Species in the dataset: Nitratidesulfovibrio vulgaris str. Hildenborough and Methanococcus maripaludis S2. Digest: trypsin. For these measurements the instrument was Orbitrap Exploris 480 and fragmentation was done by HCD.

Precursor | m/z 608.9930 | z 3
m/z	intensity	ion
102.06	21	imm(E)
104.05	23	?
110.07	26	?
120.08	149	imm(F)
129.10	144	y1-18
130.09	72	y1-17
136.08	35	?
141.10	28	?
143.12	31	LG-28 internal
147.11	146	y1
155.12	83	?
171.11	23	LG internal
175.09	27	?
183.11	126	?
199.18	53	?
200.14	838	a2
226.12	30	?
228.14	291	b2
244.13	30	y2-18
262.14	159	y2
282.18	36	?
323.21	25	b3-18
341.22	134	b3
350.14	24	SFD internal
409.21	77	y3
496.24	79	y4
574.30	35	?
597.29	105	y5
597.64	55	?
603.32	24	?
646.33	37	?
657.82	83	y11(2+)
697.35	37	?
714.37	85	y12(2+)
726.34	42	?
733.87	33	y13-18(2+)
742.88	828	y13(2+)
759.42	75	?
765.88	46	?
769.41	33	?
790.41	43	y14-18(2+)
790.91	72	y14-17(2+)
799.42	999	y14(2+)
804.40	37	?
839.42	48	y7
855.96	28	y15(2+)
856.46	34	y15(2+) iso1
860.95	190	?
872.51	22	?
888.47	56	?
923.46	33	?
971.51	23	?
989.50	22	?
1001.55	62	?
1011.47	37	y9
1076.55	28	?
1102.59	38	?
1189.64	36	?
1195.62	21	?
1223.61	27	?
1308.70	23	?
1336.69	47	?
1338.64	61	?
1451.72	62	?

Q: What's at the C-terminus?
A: Lysine, written K.

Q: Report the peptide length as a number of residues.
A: Peptide length = 16 residues.

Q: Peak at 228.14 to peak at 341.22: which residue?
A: A difference of 113.08 is observed; it matches leucine or isoleucine (L/I), residue mass 113.08.

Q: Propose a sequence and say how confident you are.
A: NLLGLFRGDLETSFDK
Estimated probability: 0.99

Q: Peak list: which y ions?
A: y1, y2, y3, y4, y5, y7, y9, y11, y12, y13, y14 and y15.

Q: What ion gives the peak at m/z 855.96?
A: The identity of the m/z 855.96 peak is y15(2+): the last 15 residues (LLGLFRGDLETSFDK), charge 2+.

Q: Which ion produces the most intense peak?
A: That's y14(2+) at m/z 799.42, in other words the last 14 residues (LGLFRGDLETSFDK), charge 2+.

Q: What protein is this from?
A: Malate synthase G (glcB, Q72E78, Nitratidesulfovibrio vulgaris), residues 294 to 309.